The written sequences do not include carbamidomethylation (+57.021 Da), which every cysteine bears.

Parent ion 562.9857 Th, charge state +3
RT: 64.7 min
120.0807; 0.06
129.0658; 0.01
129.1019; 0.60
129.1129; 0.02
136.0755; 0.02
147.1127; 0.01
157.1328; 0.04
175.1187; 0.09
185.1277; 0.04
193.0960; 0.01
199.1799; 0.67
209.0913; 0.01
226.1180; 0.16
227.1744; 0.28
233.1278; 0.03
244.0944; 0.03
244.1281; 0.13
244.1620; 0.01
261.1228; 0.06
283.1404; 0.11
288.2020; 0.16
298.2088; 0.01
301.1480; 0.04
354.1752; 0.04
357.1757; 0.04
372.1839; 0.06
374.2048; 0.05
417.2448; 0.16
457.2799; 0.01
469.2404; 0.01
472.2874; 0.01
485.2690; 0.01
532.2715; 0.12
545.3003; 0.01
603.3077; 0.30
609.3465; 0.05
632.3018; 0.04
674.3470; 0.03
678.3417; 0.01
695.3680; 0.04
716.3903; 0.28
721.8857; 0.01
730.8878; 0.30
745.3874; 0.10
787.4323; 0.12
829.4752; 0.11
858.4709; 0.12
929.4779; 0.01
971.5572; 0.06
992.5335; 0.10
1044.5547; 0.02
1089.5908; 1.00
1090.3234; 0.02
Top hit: ILAGDKPYILADELR
Est. probability: 0.99
Could also be: nothing close
Mods: none; Formula: C77H127N19O23; Calculated monoisotopic mass: 1685.9352 Da; Intensity explained: 78%; Bond coverage: 13 of 14; Neutral mass: 1685.935 Da; Stretches of unproven order: G4-D5
Assigned peaks:
m/z 1089.5908: y9
m/z 199.1799: a2
m/z 730.8878: y13^2
m/z 603.3077: y5
m/z 227.1744: b2
m/z 716.3903: y6
m/z 417.2448: y3
m/z 288.2020: y2
m/z 244.1281: DK internal
m/z 858.4709: b8
m/z 532.2715: y4
m/z 787.4323: y14^2
m/z 829.4752: y7
m/z 992.5335: y8
m/z 175.1187: y1
m/z 261.1228: PY internal
m/z 971.5572: b9
m/z 372.1839: AGDK internal
m/z 609.3465: y10^2
m/z 374.2048: PYI internal
m/z 185.1277: LA internal
m/z 157.1328: LA-CO internal
m/z 357.1757: LAGD internal
m/z 301.1480: GDK internal
m/z 695.3680: y12^2
m/z 233.1278: PY-CO internal
m/z 244.0944: AGD internal
m/z 129.1129: imm R
m/z 136.0755: imm Y
m/z 721.8857: y13-H2O^2
m/z 129.0658: AG internal
m/z 298.2088: b3
m/z 545.3003: y9^2

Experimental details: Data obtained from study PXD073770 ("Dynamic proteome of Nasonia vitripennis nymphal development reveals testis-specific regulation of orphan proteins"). The biological material was derived from Nasonia vitripennis. For digestion, trypsin was used. What were the spectra measured on? Q Exactive HF.